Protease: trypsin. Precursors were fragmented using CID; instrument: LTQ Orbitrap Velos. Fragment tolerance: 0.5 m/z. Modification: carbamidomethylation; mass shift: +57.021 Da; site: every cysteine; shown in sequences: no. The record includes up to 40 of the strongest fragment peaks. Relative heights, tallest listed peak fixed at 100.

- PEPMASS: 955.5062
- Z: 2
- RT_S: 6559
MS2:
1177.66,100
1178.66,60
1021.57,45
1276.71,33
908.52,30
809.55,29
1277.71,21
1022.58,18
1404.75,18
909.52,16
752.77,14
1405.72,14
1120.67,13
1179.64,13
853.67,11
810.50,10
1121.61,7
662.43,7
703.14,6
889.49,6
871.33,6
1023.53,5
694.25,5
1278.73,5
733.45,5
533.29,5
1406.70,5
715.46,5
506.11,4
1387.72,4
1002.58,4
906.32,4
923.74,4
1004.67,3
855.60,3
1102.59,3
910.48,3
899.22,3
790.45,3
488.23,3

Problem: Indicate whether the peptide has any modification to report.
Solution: None to report.

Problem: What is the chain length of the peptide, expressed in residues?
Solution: The peptide is 17 residues long.

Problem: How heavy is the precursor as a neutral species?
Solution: Multiplying (m/z − 1.00728) by 2 gives a neutral mass of 1908.998 Da.

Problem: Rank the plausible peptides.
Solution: GFSDVQVGVIVFEETKR
Confidence: 0.99
Other candidates: -

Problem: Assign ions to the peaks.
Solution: 488.23 b5-H2O; 506.11 b5; 533.29 y4; 662.43 y5; 703.14 y12++; 715.46 b7-H2O; 733.45 b7; 752.77 y13++; 790.45 b8; 809.55 y6; 810.50 y6 iso1; 853.67 y15++; 871.33 b9-H2O; 889.49 b9; 908.52 y7; 909.52 y7 iso1; 1002.58 b10; 1004.67 y8-NH3; 1021.57 y8; 1022.58 y8 iso1; 1102.59 y9-H2O; 1120.67 y9; 1121.61 y9 iso1; 1177.66 y10; 1178.66 y10 iso1; 1276.71 y11; 1277.71 y11 iso1; 1387.72 y12-NH3; 1404.75 y12; 1405.72 y12 iso1